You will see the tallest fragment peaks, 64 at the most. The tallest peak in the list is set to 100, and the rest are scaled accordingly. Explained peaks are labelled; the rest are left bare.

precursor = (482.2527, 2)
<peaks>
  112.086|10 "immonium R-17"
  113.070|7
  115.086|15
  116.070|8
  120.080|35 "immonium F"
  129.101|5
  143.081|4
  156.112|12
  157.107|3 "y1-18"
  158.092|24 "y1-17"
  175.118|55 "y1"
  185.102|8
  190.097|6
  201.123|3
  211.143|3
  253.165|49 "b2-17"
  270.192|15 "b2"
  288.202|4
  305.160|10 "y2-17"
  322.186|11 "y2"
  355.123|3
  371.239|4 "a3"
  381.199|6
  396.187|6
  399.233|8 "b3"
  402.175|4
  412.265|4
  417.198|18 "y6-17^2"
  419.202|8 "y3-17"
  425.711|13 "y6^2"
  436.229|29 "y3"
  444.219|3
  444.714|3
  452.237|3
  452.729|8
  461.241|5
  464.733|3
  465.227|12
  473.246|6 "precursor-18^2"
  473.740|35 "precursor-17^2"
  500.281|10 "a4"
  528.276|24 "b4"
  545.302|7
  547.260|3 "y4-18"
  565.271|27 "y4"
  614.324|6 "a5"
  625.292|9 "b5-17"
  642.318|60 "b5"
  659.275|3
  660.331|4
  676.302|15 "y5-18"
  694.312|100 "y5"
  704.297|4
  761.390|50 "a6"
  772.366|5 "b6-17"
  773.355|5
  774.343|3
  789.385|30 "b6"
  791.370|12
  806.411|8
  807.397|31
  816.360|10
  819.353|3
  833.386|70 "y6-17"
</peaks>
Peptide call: IREENFR
Confidence: very high
PTMs: none
Error: -2.6 ppm
Bond coverage: 6 of 6
From protein: Aminopeptidase (Fjoh_4511, A5FBB6)
Protein positions: 672-678
Species: Flavobacterium johnsoniae
Stretches of unproven order: none

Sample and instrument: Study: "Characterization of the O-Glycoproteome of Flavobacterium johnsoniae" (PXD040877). The sample was taken from Flavobacterium johnsoniae UW101. Sample details: strain: UW101; extract: SDS-PAGE gel bands, trypsin digest. Digestion of the proteins employed trypsin. Which instrument? Orbitrap Fusion Lumos.